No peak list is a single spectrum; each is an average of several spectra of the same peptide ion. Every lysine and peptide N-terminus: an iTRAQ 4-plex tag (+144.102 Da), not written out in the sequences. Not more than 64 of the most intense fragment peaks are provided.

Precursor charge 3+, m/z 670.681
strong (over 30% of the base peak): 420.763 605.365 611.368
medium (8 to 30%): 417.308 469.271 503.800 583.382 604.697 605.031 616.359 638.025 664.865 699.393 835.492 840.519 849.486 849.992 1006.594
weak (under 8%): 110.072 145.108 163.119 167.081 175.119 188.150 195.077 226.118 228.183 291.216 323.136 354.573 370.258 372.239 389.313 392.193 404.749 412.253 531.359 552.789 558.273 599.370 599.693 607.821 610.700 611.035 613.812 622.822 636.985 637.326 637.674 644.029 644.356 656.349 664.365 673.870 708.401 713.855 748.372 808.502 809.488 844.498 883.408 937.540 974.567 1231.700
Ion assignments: 291.216 y1 +K | 372.239 y5^2 | 840.519 y6 +P | 420.763 y6^2 | 552.789 y8^2 +PS[Phospho] | 417.308 b1 +K | 412.253 y6-NH3^2 | 1006.594 y8-H3PO4 | 503.800 y8-H3PO4^2 | 1231.700 y10-H3PO4 | 616.359 y10-H3PO4^2 | 583.382 b3-H3PO4 | 404.749 b5-H3PO4^2 | 389.313 a1 | 638.025 parent-H3PO4^3 | 145.108 tag ion
Peptide: KPS[Phospho]PQPS[Phospho]PPRQAK
Estimated probability: 99%
Modified residues: phosphorylation on S3 and phosphorylation on S7
Calculated mass: 2009.0226 Da
From protein: Cyclin-K (Ccnk, O88874)
Protein positions: 323-335
Organism: Mus musculus
Residues the ladder does not order: P2-Q5, P6-S7, P9-A12

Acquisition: In terms of species, the sample is from Mus musculus. The experiment used HCD for fragmentation.